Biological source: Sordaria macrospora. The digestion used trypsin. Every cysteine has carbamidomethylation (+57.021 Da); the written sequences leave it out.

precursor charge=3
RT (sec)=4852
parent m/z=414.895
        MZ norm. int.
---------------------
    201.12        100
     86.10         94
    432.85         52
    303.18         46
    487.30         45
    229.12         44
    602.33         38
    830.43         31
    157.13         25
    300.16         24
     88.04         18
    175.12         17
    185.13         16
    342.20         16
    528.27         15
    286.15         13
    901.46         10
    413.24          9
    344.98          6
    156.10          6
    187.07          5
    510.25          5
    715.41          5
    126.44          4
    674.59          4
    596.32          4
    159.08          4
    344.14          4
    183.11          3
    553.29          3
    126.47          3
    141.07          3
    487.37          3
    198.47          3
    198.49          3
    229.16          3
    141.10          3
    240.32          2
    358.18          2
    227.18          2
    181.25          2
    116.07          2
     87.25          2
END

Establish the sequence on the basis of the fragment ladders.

A precursor at m/z 414.895 with charge 3+ means a neutral mass of 1241.663 Da.

From a start of water plus a proton (19.018), the y ions read from the C-terminal end:
y1 175.12: +156.10 = R
y2 303.18: +128.06 = Q
y4 487.30: +184.12 = a gap consistent with A + L/I
y5 602.33: +115.03 = D
y6 715.41: +113.08 = L/I
y7 830.43: +115.02 = D
What remains between the final y ion and the whole peptide (MH+)? 412.24 = residues left unassigned

Reading from the N-terminal end, the b series starts at a proton (1.007):
b2 229.12: +228.11 = a gap consistent with D + L/I, or E + V, or M + P
b3 342.20: +113.08 = L/I
b4 413.24: +71.04 = A
b5 528.27: +115.03 = D

These singly charged ions give only part of the sequence: (228.11 Da)LADLD(184.12 Da)QR. I and L are not distinguished.

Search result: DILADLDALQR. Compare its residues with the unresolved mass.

DI weighs 228.111, for the gap of 228.11.
AL weighs 184.121, for the gap of 184.12.
Peptide mass: 1241.662 Da (calculated).

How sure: 99%
Labelled peaks: immonium L/I 86.10 | a1 88.04 | internal LA-28 157.13 | internal AD-28 159.08 | y1 175.12 | internal LA 185.13 | internal AD 187.07 | a2 201.12 | internal IL 227.18 | b2 229.12 | y2-17 286.15 | internal LAD 300.16 | y2 303.18 | b3 342.20 | internal DLD 344.14 | b4 413.24 | y4 487.30 | b5-18 510.25 | b5 528.27 | y5 602.33 | y6 715.41 | y7 830.43